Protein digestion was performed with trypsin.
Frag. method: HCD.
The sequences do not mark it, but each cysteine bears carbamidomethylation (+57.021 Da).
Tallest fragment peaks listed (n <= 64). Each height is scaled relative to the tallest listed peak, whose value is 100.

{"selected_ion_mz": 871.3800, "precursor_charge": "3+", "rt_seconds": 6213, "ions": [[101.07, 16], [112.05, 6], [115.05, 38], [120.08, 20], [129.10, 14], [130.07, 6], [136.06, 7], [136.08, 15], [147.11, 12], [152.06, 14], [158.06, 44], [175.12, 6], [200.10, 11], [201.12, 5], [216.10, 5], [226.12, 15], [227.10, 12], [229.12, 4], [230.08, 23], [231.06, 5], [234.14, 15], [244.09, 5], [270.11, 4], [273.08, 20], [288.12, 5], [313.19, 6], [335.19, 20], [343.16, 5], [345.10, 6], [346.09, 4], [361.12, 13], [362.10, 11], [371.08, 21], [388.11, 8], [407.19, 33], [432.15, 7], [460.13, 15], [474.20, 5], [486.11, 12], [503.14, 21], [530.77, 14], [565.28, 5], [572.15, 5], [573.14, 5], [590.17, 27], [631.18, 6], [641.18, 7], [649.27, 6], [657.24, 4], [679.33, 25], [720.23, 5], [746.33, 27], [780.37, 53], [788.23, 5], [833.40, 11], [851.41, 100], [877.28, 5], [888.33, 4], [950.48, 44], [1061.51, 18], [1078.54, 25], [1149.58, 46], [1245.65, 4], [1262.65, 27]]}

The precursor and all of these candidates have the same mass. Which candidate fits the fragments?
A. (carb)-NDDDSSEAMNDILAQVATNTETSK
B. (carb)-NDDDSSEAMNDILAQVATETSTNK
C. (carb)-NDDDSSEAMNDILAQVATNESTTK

Option: A; peptide: (carb)-NDDDSSEAMNDILAQVATNTETSK. b and y ions matched: 17 for A, 14 for B and 15 for C.

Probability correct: 0.99
Fragment assignments:
- y8, 851.41
- y7, 780.37
- y11, 1149.58
- b1, 158.06
- y9, 950.48
- y12, 1262.65
- b5, 590.17
- y6, 679.33
- y10, 1078.54
- int ND, 230.08
- b4, 503.14
- b3-NH3, 371.08
- b2, 273.08
- y3, 335.19
- y10-NH3, 1061.51
- imm. Q, 101.07
- y2, 234.14
- y10-H2O 2+, 530.77
- y1-H2O, 129.10
- int MND, 361.12
- y1, 147.11
- b4-NH3, 486.11
- y8-H2O, 833.40
- int AQ, 200.10
- b3, 388.11
- int AMND, 432.15
- int LAQ, 313.19
- int MNDI, 474.20
- int SEA, 288.12
- y5, 565.28
- b8, 877.28
- b7-H2O, 788.23
- int DI-CO, 201.12
- int NDI, 343.16
- b5-NH3, 573.14
- int TN, 216.10
- b5-H2O, 572.15
- int DD, 231.06
- int DI, 229.12
- int SEA-H2O, 270.11
- int DDD, 346.09